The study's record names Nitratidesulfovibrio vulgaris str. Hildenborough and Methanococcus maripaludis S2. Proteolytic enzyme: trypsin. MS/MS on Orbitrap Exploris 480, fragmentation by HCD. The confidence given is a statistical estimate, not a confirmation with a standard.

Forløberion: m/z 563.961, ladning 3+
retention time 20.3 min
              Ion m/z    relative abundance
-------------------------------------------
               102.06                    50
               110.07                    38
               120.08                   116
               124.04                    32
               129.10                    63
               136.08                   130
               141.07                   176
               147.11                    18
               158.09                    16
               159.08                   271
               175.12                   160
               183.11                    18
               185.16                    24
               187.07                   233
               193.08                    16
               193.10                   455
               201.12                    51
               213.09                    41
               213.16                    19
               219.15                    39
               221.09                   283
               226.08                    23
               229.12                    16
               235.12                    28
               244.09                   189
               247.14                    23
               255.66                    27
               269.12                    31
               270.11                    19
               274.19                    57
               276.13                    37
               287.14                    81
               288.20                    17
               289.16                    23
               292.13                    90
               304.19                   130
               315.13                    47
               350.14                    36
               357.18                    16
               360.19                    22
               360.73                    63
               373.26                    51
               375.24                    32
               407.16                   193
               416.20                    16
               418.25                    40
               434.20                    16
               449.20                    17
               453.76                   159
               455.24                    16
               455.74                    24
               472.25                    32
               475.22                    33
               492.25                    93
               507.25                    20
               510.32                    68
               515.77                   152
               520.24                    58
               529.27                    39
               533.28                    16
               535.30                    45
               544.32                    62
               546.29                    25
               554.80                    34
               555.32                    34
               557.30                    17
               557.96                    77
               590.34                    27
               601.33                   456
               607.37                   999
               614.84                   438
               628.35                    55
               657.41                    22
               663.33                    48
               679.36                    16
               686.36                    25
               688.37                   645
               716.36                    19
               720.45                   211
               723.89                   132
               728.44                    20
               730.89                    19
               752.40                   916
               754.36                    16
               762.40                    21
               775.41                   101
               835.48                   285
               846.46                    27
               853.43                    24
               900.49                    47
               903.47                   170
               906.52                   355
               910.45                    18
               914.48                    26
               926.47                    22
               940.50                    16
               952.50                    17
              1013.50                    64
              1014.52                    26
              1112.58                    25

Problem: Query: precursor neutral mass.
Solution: 1688.861 Da, i.e. (m/z − 1.00728) × 3.

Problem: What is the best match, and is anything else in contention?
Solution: GEGAFVVSARDPETVR [firm, 99%]

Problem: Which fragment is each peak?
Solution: 175.12 is y1 | 274.19 is y2 | 375.24 is y3 | 601.33 is y5 | 716.36 is y6 | 472.25 is y8^2 | 515.77 is y9^2 | 614.84 is y11^2 | 688.37 is y12^2 | 723.89 is y13^2 | 752.40 is y14^2 | 187.07 is b2 | 244.09 is b3 | 315.13 is b4 | 158.09 is y1-17 | 926.47 is y8-17 | 1013.50 is y9-17 | 1112.58 is y10-17 | 226.08 is b3-18 | 159.08 is a2 | 287.14 is a4 | 557.96 is p-18^3 | 183.11 is TV-18 internal | 201.12 is TV internal | 213.09 is DP internal | 219.15 is FV-28 internal | 247.14 is FV internal | 276.13 is GAF internal | 102.06 is E immonium | 120.08 is F immonium
Probable co-eluting peptide: GYADLPHVVR (2+), giving 221.09 is b2 | 292.13 is b3 | 373.26 is y3 | 407.16 is b4 | 510.32 is y4 | 520.24 is b5 | 607.37 is y5 | 720.45 is y6 | 754.36 is b7 | 835.48 is y7 | 853.43 is b8 | 906.52 is y8 | 952.50 is b9